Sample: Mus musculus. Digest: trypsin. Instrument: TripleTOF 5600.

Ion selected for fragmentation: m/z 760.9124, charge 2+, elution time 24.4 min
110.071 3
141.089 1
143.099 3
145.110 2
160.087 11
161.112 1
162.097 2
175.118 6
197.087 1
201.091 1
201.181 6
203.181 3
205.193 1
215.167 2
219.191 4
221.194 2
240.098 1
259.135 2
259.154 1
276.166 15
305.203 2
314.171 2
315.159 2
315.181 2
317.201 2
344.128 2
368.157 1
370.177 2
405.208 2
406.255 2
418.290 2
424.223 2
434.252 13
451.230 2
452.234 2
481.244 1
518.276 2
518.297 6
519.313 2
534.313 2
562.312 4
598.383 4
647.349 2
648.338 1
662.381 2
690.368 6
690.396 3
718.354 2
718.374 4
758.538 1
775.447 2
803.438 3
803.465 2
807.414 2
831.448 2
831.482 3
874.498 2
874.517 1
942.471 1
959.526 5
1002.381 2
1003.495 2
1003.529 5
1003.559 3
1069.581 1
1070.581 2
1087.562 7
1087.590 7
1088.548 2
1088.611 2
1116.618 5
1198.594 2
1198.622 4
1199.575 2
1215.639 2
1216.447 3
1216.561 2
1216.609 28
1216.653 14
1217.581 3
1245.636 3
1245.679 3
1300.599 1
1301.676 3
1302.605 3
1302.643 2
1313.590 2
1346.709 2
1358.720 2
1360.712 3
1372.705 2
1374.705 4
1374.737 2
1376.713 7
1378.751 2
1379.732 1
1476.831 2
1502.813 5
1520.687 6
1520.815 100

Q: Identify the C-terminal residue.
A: Arginine, written R.

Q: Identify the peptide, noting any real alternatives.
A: [+304.2054]-EQQLAEIETR
Probability correct: 99%
Alternative assignments: none in contention

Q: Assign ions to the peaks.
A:
- 1520.815: prec
- 276.166: y2
- 434.252: b1
- 1087.562: y9
- 518.297: y4
- 690.368: b3
- 175.118: y1
- 959.526: y8
- 1116.618: b7
- 1003.529: b6
- 562.312: b2
- 718.374: y6
- 1245.679: b8
- 874.498: b5
- 803.465: b4
- 831.448: y7
- 259.135: y2-NH3
- 405.208: y3
- 406.255: a1
- 534.313: a2
- 1346.709: b9
- 314.171: int LAE
- 647.349: y5
- 662.381: a3
- 1069.581: y9-H2O
- 942.471: y8-NH3

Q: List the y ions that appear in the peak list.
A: y1, y2, y3, y4, y5, y6, y7, y8 and y9.